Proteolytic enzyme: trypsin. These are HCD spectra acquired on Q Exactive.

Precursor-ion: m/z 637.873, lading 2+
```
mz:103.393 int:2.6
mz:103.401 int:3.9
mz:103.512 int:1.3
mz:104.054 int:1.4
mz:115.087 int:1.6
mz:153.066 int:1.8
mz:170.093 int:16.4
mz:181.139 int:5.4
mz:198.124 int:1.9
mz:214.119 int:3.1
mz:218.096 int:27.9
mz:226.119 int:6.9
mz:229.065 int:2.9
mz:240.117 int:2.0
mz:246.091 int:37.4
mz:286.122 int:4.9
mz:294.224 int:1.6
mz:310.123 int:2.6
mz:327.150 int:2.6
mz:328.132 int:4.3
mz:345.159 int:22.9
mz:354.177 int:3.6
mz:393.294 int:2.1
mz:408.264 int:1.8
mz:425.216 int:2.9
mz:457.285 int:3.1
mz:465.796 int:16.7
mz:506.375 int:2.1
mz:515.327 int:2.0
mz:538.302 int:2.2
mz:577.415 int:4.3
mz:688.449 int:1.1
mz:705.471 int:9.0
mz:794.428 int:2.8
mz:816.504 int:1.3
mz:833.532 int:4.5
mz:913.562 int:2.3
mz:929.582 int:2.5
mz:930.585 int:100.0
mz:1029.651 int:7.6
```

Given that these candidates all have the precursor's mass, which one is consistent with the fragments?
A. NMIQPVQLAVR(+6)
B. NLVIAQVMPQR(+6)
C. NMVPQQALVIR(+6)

The answer is C.

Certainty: firm
Identified fragments: 930.585 = y8; 246.091 = b2; 218.096 = a2; 345.159 = b3; 465.796 = y8^2; 705.471 = y6; 1029.651 = y9; 226.119 = int PQ; 181.139 = y1; 833.532 = y7; 328.132 = b3-NH3; 577.415 = y5; 354.177 = int PQQ; 457.285 = y8-NH3^2; 425.216 = int PQQA; 229.065 = b2-NH3; 327.150 = b3-H2O; 913.562 = y8-NH3; 538.302 = int PQQAL; 393.294 = y3; 506.375 = y4; 515.327 = y9^2; 198.124 = int PQ-CO; 294.224 = y2; 104.054 = M immonium; 816.504 = y7-NH3; 688.449 = y6-NH3